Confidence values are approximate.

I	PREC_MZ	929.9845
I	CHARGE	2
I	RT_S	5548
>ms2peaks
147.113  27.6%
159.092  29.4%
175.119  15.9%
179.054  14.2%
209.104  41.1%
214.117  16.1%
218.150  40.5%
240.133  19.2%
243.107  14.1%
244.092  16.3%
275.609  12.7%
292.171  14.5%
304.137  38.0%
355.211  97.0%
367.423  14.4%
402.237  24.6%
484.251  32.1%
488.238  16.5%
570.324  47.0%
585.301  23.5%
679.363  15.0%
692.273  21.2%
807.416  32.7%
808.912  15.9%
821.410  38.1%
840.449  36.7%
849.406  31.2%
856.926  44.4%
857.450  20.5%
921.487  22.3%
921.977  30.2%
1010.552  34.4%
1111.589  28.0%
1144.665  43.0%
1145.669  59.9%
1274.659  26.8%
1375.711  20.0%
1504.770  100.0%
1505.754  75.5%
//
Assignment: LENVIRDAVTYTEHAK [50%]; else LENVLRDAVTYTEHAK [50%]
Leucine and isoleucine cannot be told apart here.
Measured neutral mass: 1857.954 Da
Ions assigned (best match): 147.113 (y1); 218.150 (y2); 355.211 (y3); 484.251 (y4); 585.301 (y5); 849.406 (y7); 808.912 (y14(2+)); 840.449 (b7); 1010.552 (b9); 1111.589 (b10); 1274.659 (b11); 1375.711 (b12); 1504.770 (b13); 821.410 (b14(2+)); 856.926 (b15(2+)); 679.363 (b12-H2O(2+)); 921.487 (prec-NH3(2+)); 209.104 (int(HA)); 214.117 (int(NV)); 244.092 (int(EN))

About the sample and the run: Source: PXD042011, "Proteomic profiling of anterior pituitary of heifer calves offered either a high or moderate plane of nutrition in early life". The material is from Bos taurus. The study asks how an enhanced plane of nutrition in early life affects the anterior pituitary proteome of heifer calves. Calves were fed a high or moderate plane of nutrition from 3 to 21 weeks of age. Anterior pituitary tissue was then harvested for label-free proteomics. Conditions of this sample: material: anterior pituitary; time: 21 weeks of age. Peptides were produced with trypsin as the protease. Measured on Q Exactive HF (HCD).